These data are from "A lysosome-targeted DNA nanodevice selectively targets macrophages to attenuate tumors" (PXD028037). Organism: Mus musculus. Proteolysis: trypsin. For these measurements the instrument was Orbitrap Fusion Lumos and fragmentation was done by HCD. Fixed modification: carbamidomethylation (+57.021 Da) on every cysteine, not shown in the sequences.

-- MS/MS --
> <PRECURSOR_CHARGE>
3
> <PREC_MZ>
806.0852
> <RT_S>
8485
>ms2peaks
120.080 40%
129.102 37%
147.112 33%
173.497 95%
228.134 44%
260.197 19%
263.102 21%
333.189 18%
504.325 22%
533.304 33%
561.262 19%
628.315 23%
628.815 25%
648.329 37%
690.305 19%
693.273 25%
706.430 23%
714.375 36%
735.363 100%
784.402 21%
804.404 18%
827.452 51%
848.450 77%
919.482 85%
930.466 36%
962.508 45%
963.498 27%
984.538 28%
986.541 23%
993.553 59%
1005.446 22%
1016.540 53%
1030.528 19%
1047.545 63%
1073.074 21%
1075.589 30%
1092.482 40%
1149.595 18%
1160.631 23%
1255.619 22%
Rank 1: KVEEEVINDQALQALSDSLGTR isolated at M+1, highly likely
Mods: none | Molecular formula: C101H171N29O39 | Monoisotopic mass: 2414.2289 Da | Intensity explained: 47% | Observed mass: 2415.234 Da (M+1 peak) | Order not fixed by the main ion series: K1-V6, N8-A11, S18-L19, G20-R22
What each peak is: int IN 228.134, y3 333.189, y5 533.304, b11(2+) 628.315, b11(2+) isotope 628.815, y6 648.329, b6 714.375, y7 735.363, b14(2+) 784.402, b7 827.452, y8 848.450, y9 919.482, y10-17 1030.528, y10 1047.545, y11 1160.631, b11 1255.619